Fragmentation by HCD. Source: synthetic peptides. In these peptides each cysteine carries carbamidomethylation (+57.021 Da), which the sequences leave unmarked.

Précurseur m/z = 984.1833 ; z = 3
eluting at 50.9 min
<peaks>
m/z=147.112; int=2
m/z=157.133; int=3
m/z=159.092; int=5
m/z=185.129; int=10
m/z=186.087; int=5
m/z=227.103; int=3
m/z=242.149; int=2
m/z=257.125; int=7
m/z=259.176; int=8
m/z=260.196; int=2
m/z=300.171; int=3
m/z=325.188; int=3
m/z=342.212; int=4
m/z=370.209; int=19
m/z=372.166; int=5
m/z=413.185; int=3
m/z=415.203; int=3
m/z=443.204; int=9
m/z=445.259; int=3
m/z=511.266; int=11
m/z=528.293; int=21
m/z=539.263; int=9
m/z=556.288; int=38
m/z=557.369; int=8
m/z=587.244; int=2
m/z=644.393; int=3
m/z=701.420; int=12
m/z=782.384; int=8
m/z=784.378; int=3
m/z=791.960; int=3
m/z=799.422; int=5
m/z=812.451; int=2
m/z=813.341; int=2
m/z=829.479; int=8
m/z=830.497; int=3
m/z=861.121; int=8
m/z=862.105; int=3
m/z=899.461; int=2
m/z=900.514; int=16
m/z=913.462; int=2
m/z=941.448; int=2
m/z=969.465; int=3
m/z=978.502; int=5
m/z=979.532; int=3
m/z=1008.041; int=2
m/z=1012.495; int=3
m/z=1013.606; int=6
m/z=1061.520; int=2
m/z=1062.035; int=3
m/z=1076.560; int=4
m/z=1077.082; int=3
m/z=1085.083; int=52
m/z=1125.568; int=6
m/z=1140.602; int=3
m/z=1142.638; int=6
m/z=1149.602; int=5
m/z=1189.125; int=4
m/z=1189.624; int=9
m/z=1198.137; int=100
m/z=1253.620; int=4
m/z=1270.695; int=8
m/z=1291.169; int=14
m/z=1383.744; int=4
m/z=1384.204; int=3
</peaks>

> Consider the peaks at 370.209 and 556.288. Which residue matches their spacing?
Difference 186.079, in line with tryptophan (W) (residue mass 186.079).

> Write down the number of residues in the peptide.
Peptide length = 28 residues.

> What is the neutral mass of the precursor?
M = (m/z − 1.00728) × 3 = 2949.528 Da.

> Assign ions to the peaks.
147.112 = y1 +K, 260.196 = y2 +L, 557.369 = y5 +PSL, 644.393 = y6 +S, 701.420 = y7 +G, 829.479 = y8 +Q, 900.514 = y9 +A, 1013.606 = y10 +L, 1142.638 = y11 +E, 1270.695 = y12 +Q, 791.960 = y15++ +KAI, 979.532 = y18++ +PYD, 1008.041 = y19++ +G, 1085.083 = y21++ +PG, 1149.602 = y22++ +E, 1198.137 = y23++ +P, 1291.169 = y24++ +W, 185.129 = b2 +LA, 242.149 = b3 +G, 370.209 = b4 +Q, 556.288 = b5 +W, 782.384 = b7 +PE, 784.378 = b15++, 969.465 = b18++ +IQE, 1061.520 = b20++ +LA, 1125.568 = b21++ +Q, 342.212 = y7-H2O++, 812.451 = y8-NH3, 1076.560 = y21-NH3++, 1140.602 = y22-H2O++, 1189.125 = y23-H2O++, 1189.624 = y23-NH3++, 539.263 = b5-NH3, 157.133 = a2, 528.293 = a5, 978.502 = parent-NH3+++, 186.087 = internal GQ, 227.103 = internal PE, 257.125 = internal AGQ, 372.166 = internal GQW, 413.185 = internal WPE, 443.204 = internal AGQW, 587.244 = internal PGGPYD, 159.092 = imm(W)

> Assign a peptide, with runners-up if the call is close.
LAGQWPEPGGPYDKAIQELAQGSPSLLK
Match probability: 0.99

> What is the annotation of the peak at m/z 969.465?
The ion b18++ gives the peak at m/z 969.465; it corresponds to the first 18 residues (LAGQWPEPGGPYDKAIQE), charge 2+.

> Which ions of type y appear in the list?
y1, y2, y5, y6, y7, y8, y9, y10, y11, y12, y15, y18, y19, y21, y22, y23 and y24.

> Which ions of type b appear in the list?
b2, b3, b4, b5, b7, b15, b18, b20 and b21.